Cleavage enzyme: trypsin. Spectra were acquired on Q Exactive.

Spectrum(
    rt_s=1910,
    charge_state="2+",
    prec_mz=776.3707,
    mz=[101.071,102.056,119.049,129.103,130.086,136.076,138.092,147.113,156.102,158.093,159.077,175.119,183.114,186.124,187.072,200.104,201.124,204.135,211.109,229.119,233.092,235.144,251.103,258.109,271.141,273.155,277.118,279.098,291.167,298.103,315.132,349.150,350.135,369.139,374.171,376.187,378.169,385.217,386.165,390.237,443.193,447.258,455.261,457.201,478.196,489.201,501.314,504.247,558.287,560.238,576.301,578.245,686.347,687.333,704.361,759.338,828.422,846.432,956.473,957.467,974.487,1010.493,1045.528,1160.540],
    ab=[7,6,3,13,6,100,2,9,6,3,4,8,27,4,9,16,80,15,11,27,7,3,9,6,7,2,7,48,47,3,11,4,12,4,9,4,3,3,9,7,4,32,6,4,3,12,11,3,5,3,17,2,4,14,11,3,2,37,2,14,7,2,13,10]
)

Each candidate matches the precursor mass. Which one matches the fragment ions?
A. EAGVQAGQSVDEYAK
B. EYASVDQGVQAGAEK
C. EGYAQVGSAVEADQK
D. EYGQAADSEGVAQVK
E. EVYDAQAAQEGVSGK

Option E: EVYDAQAAQEGVSGK.

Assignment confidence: 99%
Explained peaks: 101.071 -> imm(Q) | 102.056 -> a1 | 129.103 -> y1-H2O | 130.086 -> y1-NH3 | 136.076 -> imm(Y) | 147.113 -> y1 | 159.077 -> int DA-CO | 186.124 -> y2-H2O | 187.072 -> int DA | 200.104 -> int AQ | 201.124 -> a2 | 204.135 -> y2 | 211.109 -> b2-H2O | 229.119 -> b2 | 251.103 -> int YD-CO | 258.109 -> int QE | 271.141 -> int AQA | 273.155 -> y3-H2O | 279.098 -> int YD | 291.167 -> y3 | 315.132 -> int DAQ | 350.135 -> int YDA | 374.171 -> b3-H2O | 378.169 -> int VYD | 386.165 -> int DAQA | 390.237 -> y4 | 447.258 -> y5 | 478.196 -> int YDAQ | 489.201 -> b4-H2O | 558.287 -> y6-H2O | 560.238 -> b5-H2O | 576.301 -> y6 | 578.245 -> b5 | 686.347 -> y7-H2O | 687.333 -> y7-NH3 | 704.361 -> y7 | 759.338 -> b7-H2O | 828.422 -> y9-H2O | 846.432 -> y9 | 956.473 -> y10-H2O | 957.467 -> y10-NH3 | 974.487 -> y10 | 1045.528 -> y11